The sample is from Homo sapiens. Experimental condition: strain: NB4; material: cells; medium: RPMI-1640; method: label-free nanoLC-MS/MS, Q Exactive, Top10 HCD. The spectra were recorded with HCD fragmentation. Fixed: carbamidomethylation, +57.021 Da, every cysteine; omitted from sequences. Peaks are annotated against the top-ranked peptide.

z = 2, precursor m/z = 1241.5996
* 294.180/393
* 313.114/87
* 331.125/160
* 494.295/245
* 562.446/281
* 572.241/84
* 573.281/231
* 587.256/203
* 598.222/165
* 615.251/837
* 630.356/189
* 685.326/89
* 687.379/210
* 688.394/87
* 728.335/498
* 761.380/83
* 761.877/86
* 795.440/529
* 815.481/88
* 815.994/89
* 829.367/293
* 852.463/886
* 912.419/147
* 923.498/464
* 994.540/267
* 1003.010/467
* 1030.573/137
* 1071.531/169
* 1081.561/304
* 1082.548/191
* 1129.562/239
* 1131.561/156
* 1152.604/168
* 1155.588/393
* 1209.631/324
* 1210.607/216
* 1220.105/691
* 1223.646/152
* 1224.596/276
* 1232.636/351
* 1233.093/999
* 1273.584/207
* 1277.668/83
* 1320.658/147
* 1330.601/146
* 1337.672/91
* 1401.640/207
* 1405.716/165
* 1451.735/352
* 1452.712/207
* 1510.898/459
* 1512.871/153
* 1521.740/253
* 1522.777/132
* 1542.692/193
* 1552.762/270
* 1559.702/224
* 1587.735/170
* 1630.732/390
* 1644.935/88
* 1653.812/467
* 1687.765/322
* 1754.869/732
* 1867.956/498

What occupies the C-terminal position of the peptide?
The residue is phenylalanine (F).

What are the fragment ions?
y2+ +KF 294.180, y4+ +SL 494.295, y7+ +PGF 795.440, y8+ +G 852.463, y9+ +A 923.498, y10+ +A 994.540, y11+ +S 1081.561, y12+ +A 1152.604, y13+ +G 1209.631, y14+ +Q 1337.672, y15+ +N 1451.735, y16+ +T 1552.762, y17+ +T 1653.812, y18+ +T 1754.869, y19+ +L 1867.956, y20++ +H 1003.010, y23++ +TGF 1155.588, b3+ +[Carbamyl]-ETG 331.125, b5+ +FH 615.251, b6+ +L 728.335, b11+ 1273.584, b12+ +G 1330.601, b13+ +A 1401.640, b15+ +SA 1559.702, b16+ +A 1630.732, b17+ +G 1687.765, y14-NH3+ 1320.658, b3-H2O+ 313.114, b8-H2O+ 912.419, b15-NH3+ 1542.692, a5+ 587.256, prec-NH3++ 1233.093, int PGFSLK 630.356

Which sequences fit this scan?
[Carbamyl]-ETGFHLTTTNQGASAAGPGFSLKF
Conf.: high
Not ruled out: -

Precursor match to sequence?
By calculation the m/z is 1241.6035, which means an error of -3.1 ppm.

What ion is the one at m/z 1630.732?
That's b16+ at m/z 1630.732, in other words the first 16 residues (ETGFHLTTTNQGASAA), charge 1+.